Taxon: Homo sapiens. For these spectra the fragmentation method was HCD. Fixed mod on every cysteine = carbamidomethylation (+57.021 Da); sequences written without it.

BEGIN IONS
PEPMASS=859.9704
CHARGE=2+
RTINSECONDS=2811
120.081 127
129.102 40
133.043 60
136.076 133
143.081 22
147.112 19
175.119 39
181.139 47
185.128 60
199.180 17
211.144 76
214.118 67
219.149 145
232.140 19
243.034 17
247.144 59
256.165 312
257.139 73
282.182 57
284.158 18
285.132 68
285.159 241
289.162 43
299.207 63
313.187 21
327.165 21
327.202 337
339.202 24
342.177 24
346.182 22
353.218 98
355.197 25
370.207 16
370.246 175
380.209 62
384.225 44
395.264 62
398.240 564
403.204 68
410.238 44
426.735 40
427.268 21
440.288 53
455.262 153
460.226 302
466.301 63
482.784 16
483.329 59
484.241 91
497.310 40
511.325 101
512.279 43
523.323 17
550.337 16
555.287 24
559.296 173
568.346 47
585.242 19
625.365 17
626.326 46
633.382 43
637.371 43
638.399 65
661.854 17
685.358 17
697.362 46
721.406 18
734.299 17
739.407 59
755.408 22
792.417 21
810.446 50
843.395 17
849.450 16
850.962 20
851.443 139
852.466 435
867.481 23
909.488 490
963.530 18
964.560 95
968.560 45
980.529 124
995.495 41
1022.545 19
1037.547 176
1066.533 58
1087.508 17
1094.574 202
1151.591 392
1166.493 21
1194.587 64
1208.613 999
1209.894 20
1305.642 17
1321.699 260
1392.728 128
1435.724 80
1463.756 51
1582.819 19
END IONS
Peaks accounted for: 175.119 [y1+] | 232.140 [y2+] | 289.162 [y3+] | 346.182 [y4+] | 403.204 [y5+] | 460.226 [y6+] | 559.296 [y7+] | 755.408 [y9+] | 852.466 [y10+] | 909.488 [y11+] | 980.529 [y12+] | 1037.547 [y13+] | 1094.574 [y14+] | 1151.591 [y15+] | 1208.613 [y16+] | 1321.699 [y17+] | 1392.728 [y18+] | 1463.756 [y19+] | 143.081 [b2+] | 256.165 [b3+] | 327.202 [b4+] | 398.240 [b5+] | 511.325 [b6+] | 568.346 [b7+] | 625.365 [b8+] | 739.407 [b10+] | 810.446 [b11+] | 550.337 [b7-H2O+] | 721.406 [b10-H2O+] | 849.450 [b12-H2O+] | 299.207 [a4+] | 370.246 [a5+] | 483.329 [a6+] | 850.962 [p-H2O++] | 851.443 [p-NH3++] | 185.128 [int AI] | 214.118 [int VGG] | 313.187 [int AALG] | 353.218 [int PVVG] | 410.238 [int PVVGG]
Match: AAIAALGGGGAGPPVVGGGGGR - 0.99
Mods: none
Molecular formula: C73H123N25O23
Error: +2.3 ppm
Matched intensity: 68%
Cleavages seen: 19 of 21
Protein: Oxysterol-binding protein 1 (OSBP, P22059)
Location: 15-36
Precursor neutral mass: 1717.926 Da